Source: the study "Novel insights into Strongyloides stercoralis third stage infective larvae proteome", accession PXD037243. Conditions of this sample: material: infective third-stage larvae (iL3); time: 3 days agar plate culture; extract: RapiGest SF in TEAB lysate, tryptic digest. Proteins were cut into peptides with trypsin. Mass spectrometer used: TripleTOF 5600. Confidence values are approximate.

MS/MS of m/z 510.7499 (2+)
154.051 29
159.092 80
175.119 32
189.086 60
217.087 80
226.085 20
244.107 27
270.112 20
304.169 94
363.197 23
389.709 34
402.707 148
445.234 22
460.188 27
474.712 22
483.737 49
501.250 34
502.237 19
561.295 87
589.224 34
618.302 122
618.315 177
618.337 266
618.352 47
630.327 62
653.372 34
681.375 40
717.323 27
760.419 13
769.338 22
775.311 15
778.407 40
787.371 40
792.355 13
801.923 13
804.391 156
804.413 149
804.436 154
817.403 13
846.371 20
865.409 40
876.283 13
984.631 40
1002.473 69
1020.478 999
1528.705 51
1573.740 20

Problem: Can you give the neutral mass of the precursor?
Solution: By the relation M = (m/z − 1.00728) × 2, M is 1019.485 Da.

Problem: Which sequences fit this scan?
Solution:
1. SEWGKEER, very likely

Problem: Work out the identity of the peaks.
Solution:
175.119  y1
561.295  y4
618.315  y5
804.391  y6
402.707  y6++
460.188  b4
717.323  b6
846.371  b7
787.371  y6-NH3
189.086  a2
502.237  prec-NH3++
1020.478  prec
159.092  imm. W

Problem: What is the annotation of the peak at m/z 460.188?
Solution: The peak at m/z 460.188 belongs to b4, i.e. the first 4 residues (SEWG), charge 1+.